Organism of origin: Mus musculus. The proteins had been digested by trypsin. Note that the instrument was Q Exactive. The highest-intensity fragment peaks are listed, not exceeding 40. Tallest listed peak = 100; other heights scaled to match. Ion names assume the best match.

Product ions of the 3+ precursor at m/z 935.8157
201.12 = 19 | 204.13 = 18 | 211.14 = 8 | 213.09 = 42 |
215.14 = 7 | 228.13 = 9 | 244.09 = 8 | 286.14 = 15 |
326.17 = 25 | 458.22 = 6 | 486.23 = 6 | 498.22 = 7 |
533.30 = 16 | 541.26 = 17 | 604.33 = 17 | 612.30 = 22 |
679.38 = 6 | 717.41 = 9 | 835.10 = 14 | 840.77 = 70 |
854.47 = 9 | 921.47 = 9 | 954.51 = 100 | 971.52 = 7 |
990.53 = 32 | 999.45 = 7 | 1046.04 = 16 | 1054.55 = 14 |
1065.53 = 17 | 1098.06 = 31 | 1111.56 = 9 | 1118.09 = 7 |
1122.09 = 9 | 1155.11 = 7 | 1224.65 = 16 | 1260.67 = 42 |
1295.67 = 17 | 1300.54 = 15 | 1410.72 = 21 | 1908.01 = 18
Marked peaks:
y2: 204.13
y5: 533.30
y6: 604.33
y7: 717.41
y8: 854.47
y10: 1111.56
y11: 1224.65
y13: 1410.72
y18: 1908.01
y18^2: 954.51
b3: 286.14
b5: 498.22
DIP internal: 326.17
PDLSQ internal: 541.26
PDLSQA internal: 612.30
Call: GDIPDLSQAPSSLLDALEQHLASLEGK via the M+1 peak
Assignment confidence: 0.45
Not ruled out: GDIPDLSQ(deam)APSSLLDALEQHLASLEGK (0.40); anything else (0.15)